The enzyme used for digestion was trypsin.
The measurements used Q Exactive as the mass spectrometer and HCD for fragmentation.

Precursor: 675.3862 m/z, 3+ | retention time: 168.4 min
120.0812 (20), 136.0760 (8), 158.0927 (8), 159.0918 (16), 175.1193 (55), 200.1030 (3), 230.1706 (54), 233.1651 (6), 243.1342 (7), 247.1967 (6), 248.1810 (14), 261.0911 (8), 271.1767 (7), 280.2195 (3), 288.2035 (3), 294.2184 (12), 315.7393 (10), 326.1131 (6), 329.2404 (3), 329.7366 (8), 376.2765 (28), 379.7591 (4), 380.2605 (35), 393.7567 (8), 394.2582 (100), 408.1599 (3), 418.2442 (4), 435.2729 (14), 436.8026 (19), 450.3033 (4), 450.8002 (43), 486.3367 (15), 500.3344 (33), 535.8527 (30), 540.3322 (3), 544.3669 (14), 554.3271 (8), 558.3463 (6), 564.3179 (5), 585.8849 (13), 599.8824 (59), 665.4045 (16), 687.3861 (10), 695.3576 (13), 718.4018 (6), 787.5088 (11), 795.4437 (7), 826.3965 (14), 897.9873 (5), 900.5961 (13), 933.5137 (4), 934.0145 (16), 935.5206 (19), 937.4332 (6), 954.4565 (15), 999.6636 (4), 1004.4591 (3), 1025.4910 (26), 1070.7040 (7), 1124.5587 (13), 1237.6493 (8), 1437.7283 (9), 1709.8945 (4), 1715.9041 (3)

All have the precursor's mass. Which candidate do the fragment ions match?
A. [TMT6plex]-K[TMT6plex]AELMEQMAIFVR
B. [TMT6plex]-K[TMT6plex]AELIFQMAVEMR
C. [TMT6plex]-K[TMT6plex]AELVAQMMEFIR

[TMT6plex]-K[TMT6plex]AELVAQMMEFIR, option C. The b and y ion matches total 10 for A, 10 for B and 24 for C.

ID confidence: 99%
Assignments: 175.1193 y1, 288.2035 y2, 435.2729 y3, 564.3179 y4, 695.3576 y5, 826.3965 y6, 954.4565 y7, 1025.4910 y8, 1124.5587 y9, 1237.6493 y10, 1437.7283 y12, 294.2184 b1^2+, 329.7366 b2^2+, 787.5088 b3, 394.2582 b3^2+, 900.5961 b4, 450.8002 b4^2+, 999.6636 b5, 500.3344 b5^2+, 1070.7040 b6, 535.8527 b6^2+, 599.8824 b7^2+, 665.4045 b8^2+, 795.4437 b10^2+, 158.0927 y1-NH3, 271.1767 y2-NH3, 418.2442 y3-NH3, 937.4332 y7-NH3, 200.1030 int(AQ), 243.1342 int(EL), 261.0911 int(ME), 408.1599 int(MEF), 120.0812 imm(F), 230.1706 tag ion